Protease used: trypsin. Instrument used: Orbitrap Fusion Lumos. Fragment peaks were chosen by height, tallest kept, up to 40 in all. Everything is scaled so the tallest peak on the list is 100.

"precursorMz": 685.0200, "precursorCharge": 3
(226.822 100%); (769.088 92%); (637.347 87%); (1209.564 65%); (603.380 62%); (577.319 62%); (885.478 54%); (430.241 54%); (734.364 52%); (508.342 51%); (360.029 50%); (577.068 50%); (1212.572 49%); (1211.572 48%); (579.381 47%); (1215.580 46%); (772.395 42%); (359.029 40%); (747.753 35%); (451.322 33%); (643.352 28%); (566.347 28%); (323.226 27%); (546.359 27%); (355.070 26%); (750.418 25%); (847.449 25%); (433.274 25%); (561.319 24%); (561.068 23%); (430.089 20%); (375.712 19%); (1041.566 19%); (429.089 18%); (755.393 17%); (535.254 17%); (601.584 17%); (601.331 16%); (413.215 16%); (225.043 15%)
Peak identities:
430.241: y4
643.352: y6 +NV
772.395: y7 +E
885.478: y8 +L
1041.566: y10 +GV
433.274: b2 +[+304.2071]-AG
546.359: b3 +L
603.380: b4 +G
750.418: b5 +M[+15.9949]
413.215: y4-17
Match: [+304.2071]-AGLGM[+15.9949]M[+15.9949]DGVLENVPSAR
Confidence in the match: very high
Other possibilities: none in contention
Modifications: a TMTpro tag on the N-terminus, oxidation on M5 and oxidation on M6; Calculated monoisotopic mass: 2052.0305 Da; Share of listed intensity explained: 23%; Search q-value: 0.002